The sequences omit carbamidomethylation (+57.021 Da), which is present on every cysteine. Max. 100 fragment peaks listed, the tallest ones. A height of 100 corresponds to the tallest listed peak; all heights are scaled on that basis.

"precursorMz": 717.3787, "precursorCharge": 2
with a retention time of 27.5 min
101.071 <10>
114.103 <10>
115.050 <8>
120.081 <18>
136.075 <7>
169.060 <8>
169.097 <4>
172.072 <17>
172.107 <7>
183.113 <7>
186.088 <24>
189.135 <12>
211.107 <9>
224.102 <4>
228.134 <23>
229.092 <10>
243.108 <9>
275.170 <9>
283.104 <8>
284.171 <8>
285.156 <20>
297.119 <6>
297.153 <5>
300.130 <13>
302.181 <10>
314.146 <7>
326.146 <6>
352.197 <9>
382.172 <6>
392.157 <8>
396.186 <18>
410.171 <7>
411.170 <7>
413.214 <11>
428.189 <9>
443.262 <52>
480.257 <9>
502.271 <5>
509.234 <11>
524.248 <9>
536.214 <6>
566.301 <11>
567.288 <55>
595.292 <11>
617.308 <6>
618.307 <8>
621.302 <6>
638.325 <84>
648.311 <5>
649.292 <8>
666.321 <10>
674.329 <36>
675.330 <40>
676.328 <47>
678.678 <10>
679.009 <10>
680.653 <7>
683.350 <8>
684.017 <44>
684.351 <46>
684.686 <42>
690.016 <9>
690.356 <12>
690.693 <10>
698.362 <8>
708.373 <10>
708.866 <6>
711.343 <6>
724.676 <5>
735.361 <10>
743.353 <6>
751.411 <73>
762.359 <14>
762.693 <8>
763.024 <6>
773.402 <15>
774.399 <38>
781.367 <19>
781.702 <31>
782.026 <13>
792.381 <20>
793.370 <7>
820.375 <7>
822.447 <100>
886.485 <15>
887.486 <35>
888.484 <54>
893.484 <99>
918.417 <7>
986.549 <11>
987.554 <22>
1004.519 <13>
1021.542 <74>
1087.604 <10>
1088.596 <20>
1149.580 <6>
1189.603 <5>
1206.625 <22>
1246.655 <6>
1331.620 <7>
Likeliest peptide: LNGQQAALASQYR[Methyl] [almost certain]
Mass error: +0.4 ppm
Cleavages seen: 11 of 12
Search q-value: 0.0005
Protein: Protein PRRC2C (PRRC2C, Q9Y520)
Residues: 230-242
Protein's organism: Homo sapiens
Residues whose order the peaks leave open: L1-N2
Assigned peaks:
189.135  y1
352.197  y2
480.257  y3
567.288  y4
638.325  y5
751.411  y6
822.447  y7
893.484  y8
1021.542  y9
1206.625  y11
228.134  b2
285.156  b3
413.214  b4
683.350  b7
172.107  y1-NH3
621.302  y5-NH3
1004.519  y9-NH3
502.271  y9-H2O++
566.301  y10-H2O++
1189.603  y11-NH3
211.107  b2-NH3
396.186  b4-NH3
524.248  b5-NH3
666.321  b7-NH3
708.373  prec-H2O++
708.866  prec-NH3++
172.072  int(NG)
186.088  int(GQ)
300.130  int(NGQ)
314.146  int(GQQ)
428.189  int(NGQQ)
101.071  Imm-Q
136.075  Imm-Y

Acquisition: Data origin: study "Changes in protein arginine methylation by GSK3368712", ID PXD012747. Species: Homo sapiens. The protease used was trypsin. MS2 fragmentation method: HCD.